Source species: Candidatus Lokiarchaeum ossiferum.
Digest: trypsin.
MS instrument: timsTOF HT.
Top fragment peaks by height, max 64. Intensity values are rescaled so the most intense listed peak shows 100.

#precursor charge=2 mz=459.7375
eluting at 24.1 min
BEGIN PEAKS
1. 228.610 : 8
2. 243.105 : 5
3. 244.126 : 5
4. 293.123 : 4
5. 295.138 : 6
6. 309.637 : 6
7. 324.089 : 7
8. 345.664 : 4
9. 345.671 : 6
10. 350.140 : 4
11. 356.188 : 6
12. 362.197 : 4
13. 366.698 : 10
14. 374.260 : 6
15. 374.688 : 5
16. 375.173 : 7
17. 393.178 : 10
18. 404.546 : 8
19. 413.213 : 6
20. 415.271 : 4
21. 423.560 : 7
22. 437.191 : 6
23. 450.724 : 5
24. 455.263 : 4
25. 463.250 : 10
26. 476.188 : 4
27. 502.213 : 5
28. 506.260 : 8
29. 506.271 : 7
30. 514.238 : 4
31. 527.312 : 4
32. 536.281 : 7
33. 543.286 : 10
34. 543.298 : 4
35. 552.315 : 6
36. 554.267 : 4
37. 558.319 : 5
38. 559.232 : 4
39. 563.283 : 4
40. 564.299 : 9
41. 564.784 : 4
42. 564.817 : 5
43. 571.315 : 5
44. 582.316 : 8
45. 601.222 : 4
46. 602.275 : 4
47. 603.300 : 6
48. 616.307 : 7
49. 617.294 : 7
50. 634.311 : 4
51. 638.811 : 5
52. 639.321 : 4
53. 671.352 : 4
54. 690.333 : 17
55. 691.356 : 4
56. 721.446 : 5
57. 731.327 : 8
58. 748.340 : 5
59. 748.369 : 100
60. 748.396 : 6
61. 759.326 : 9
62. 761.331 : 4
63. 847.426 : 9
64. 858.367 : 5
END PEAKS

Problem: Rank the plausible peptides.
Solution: AVNQLMDK 99%

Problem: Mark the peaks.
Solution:
393.178,y3
506.260,y4
634.311,y5
748.369,y6
374.688,y6(2+)
847.426,y7
413.213,b4
244.126,y2-H2O
375.173,y3-H2O
616.307,y5-H2O
617.294,y5-NH3
731.327,y6-NH3
639.321,b6-H2O
450.724,precursor-H2O(2+)
356.188,int. NQL
455.263,int. VNQL

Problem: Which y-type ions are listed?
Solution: y3, y4, y5, y6 and y7.